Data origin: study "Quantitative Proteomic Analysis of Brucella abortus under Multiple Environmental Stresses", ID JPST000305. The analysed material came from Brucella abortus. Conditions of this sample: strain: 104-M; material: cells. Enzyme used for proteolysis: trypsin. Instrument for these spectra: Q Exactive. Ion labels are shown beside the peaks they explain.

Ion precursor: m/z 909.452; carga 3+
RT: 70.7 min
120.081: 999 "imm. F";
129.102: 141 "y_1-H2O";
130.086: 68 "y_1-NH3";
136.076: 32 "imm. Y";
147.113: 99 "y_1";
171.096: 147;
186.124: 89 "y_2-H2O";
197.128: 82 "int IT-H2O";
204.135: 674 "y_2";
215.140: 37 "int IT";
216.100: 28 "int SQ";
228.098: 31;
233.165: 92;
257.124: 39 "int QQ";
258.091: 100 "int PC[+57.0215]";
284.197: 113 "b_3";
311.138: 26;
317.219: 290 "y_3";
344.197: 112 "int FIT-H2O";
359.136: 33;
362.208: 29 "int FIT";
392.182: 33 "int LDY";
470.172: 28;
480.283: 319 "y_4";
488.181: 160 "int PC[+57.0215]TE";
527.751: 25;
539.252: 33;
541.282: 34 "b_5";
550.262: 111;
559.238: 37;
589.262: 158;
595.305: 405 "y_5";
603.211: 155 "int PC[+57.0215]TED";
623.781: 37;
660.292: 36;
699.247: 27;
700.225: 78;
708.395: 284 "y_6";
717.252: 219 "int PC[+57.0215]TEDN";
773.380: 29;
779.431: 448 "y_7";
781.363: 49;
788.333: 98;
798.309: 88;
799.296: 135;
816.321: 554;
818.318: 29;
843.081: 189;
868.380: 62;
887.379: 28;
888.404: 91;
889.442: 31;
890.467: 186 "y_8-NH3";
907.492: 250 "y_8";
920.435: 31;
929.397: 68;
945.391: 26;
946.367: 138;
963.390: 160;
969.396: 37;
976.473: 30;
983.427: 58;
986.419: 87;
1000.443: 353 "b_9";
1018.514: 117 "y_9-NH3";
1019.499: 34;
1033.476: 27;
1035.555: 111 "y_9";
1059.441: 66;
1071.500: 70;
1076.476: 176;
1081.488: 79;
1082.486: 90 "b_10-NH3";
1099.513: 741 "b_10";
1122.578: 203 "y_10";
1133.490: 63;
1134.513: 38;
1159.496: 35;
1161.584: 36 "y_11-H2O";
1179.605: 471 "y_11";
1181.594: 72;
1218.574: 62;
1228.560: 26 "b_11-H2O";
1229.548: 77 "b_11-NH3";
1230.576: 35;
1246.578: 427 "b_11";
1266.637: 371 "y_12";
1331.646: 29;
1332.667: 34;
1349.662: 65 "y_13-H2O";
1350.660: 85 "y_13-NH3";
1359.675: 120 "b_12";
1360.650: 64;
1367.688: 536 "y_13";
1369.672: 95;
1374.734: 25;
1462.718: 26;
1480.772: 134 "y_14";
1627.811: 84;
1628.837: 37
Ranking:
- IGIPC[+57.0215]TEDNVFITSGSQQALDYLGK (confident, 99%)
Calculated mass: 2725.3269 Da
Matched intensity: 70%
Cleavages seen: 18 of 24
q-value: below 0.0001
From protein: Aminotransferase, class I (BruAb1_1374, Q57CC9)
Protein positions: 89-113
Organism: Brucella abortus
Precursor neutral mass: 2725.334 Da